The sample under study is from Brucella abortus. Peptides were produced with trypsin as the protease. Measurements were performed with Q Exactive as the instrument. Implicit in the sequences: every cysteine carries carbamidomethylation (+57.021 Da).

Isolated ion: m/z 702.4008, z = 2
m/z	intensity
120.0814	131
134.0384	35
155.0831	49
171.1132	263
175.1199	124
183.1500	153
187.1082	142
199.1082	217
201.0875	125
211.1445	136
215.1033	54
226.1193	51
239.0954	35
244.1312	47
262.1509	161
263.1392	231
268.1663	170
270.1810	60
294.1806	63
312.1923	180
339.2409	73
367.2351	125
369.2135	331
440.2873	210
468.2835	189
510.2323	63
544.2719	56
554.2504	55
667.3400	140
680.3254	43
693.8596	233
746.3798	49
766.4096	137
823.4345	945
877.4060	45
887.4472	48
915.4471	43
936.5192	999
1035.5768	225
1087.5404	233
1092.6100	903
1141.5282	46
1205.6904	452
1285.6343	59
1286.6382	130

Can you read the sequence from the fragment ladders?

For the precursor at m/z 702.4008 in charge state 2+, the neutral mass is 1402.787 Da.

y ions read from the C-terminal end; the starting point is water plus a proton (19.018):
y1 175.1199: +156.1021 = R
y2 262.1509: +87.0310 = S
y4 554.2504: +292.0995 = a gap (could be E + Y, in either order)
y5 667.3400: +113.0896 = L/I
y6 766.4096: +99.0696 = V
y7 823.4345: +57.0249 = G
y8 936.5192: +113.0847 = L/I
y9 1035.5768: +99.0576 = V
y10 1092.6100: +57.0332 = G
y11 1205.6904: +113.0804 = L/I
Interval from the last y ion to the full peptide (MH+): 198.10 = a gap (could be P + T, in either order)

Start at 1.007 (a proton) and follow the b series from the N-terminus:
b2 199.1082: +198.1009 = a gap (could be P + T, in either order)
b3 312.1923: +113.0841 = L/I
b4 369.2135: +57.0212 = G
b5 468.2835: +99.0700 = V

So far the sequence reads (198.1009 Da)LGVLGVL(292.0995 Da)SR, with masses in place of the unread parts. L stands for leucine or isoleucine, which have the same mass.

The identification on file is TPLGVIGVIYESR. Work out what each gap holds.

198.1009 = TP (calculated 198.100)
292.0995 = YE (calculated 292.106)
The whole peptide comes to 1402.782 Da, against 1402.787 measured.

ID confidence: confident
Peaks accounted for: a2 = 171.1132; y1 = 175.1199; int PL-CO = 183.1500; b2 = 199.1082; int PL = 211.1445; y2 = 262.1509; int PLG = 268.1663; int LGV = 270.1810; b3-H2O = 294.1806; b3 = 312.1923; int PLGV = 367.2351; b4 = 369.2135; a5 = 440.2873; b5 = 468.2835; y4 = 554.2504; y5 = 667.3400; y6 = 766.4096; y7 = 823.4345; y8 = 936.5192; y9 = 1035.5768; y10 = 1092.6100; y11 = 1205.6904